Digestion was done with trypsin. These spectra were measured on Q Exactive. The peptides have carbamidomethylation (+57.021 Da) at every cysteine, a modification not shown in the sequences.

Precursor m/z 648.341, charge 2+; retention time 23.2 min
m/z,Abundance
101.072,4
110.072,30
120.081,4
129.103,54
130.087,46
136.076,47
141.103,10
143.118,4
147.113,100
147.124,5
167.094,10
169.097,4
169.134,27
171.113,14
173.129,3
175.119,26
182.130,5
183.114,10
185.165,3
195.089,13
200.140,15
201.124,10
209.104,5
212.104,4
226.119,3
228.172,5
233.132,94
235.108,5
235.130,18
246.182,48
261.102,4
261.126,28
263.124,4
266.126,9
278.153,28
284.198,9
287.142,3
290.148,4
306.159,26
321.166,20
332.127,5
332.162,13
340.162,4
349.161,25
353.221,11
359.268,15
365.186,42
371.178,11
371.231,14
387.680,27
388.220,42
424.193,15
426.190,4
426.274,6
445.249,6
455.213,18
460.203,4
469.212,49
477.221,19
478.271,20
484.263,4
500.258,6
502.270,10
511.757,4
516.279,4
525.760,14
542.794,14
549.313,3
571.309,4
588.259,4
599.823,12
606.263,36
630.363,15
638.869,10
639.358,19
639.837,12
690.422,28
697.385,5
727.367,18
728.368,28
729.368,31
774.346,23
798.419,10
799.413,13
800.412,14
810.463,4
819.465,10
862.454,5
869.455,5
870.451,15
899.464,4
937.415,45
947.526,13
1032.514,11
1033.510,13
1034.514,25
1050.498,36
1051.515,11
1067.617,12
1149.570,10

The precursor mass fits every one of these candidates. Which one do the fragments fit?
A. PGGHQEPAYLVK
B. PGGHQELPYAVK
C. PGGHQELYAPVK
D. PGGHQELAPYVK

Option A.

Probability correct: 99%
Explained peaks: y1 at 147.113, y2 at 246.182, y3 at 359.268, y6 at 690.422, y7 at 819.465, y8 at 947.526, y9^2 at 542.794, y10^2 at 571.309, y11^2 at 599.823, b3 at 212.104, b4 at 349.161, b5 at 477.221, b6 at 606.263, b8 at 774.346, b8^2 at 387.680, b9 at 937.415, b9^2 at 469.212, b10 at 1050.498, b10^2 at 525.760, b11 at 1149.570, y1-H2O at 129.103, y1-NH3 at 130.087, y2-H2O at 228.172, b6-H2O at 588.259, b9-H2O^2 at 460.203, a4 at 321.166, precursor-NH3^2 at 639.837, int PA-CO at 141.103, int GH-CO at 167.094, int PA at 169.097, int GH at 195.089, int AY at 235.108, int HQ at 266.126, int PAY at 332.162, imm(Q) at 101.072, imm(H) at 110.072, imm(Y) at 136.076